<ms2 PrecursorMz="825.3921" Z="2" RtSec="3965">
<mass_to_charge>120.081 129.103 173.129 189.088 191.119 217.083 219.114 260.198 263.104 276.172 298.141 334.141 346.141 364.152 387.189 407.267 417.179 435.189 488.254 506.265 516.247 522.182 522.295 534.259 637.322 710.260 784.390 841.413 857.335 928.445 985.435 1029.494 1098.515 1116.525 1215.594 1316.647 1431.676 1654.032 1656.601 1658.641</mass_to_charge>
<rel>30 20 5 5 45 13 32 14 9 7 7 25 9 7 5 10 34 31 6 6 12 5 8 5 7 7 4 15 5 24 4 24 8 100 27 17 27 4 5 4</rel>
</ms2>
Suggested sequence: AFDTVSTSGFDDFKL (very high, 99%)
Calculated monoisotopic mass: 1648.7621 Da; Precursor error: +4.6 ppm; Protein match: Neuropeptide-Like Protein (nlp-15, G5EGN6); Taxon: Caenorhabditis elegans; Precursor neutral mass: 1648.770 Da; Order not fixed by the main ion series: A1-F2, K14-L15
Identified fragments: 120.081 immonium F, 189.088 int. ST, 191.119 a2, 217.083 int. DT, 219.114 b2, 260.198 y2, 263.104 int. FD, 276.172 int. FK, 334.141 b3, 346.141 int. FDT-H2O, 364.152 int. FDT, 407.267 y3, 417.179 b4-H2O, 435.189 b4, 506.265 a5, 516.247 b5-H2O, 522.295 y4, 534.259 b5, 637.322 y5, 784.390 y6, 841.413 y7, 928.445 y8, 1029.494 y9, 1098.515 y10-H2O, 1116.525 y10, 1215.594 y11, 1316.647 y12, 1431.676 y13

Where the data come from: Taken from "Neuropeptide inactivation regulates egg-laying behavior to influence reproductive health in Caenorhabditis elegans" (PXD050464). The sample is from Caenorhabditis elegans. Data were acquired on peptides that had not been treated with a protease. Instrument | Q Exactive.